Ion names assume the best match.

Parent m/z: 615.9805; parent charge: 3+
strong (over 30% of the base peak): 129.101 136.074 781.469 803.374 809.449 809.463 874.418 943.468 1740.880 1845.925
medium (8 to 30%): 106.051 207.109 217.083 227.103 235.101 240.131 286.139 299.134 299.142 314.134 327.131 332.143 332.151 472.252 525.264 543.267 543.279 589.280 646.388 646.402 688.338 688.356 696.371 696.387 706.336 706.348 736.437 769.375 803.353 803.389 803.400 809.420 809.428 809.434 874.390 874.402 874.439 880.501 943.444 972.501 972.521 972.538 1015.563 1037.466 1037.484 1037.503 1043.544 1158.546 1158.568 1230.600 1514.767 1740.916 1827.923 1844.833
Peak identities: y1 at 106.051; b2++ at 129.101; imm(Y) at 136.074; y2-H2O at 217.083; y5-H2O++ at 286.139; y3-H2O at 314.134; y3 at 332.143; y5 at 589.280; b5 at 646.388; y6 at 688.356; y7 at 803.374; b6 at 809.449; y8 at 874.418; b7 at 972.521; a8 at 1015.563; y9 at 1037.484; b8 at 1043.544; b9 at 1158.568; b12 at 1514.767; b14 at 1740.880; parent at 1845.925
Peptide call: KKEFIYYADVKEPES, probability 99%
Intensity explained: 43% | Protein: Ras-related protein Rab-9A (RAB9A, P51151) | Position in protein: 102-116 | Observed mass: 1844.920 Da

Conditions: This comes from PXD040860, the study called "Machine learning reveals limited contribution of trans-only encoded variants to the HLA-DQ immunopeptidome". The sample was sourced from Homo sapiens. Sample conditions: run type: fraction series; strain: IHW09084; material: HLA-homozygous B lymphoblastoid cells; medium: RPMI with 15% fetal bovine serum and sodium pyruvate; extract: HLA-DQ-bound peptides (SPVL3 antibody affinity eluate); fraction: RP-HPLC fraction 19. Note that the peptides were measured with no protease digestion. The spectra were recorded on TripleTOF 5600.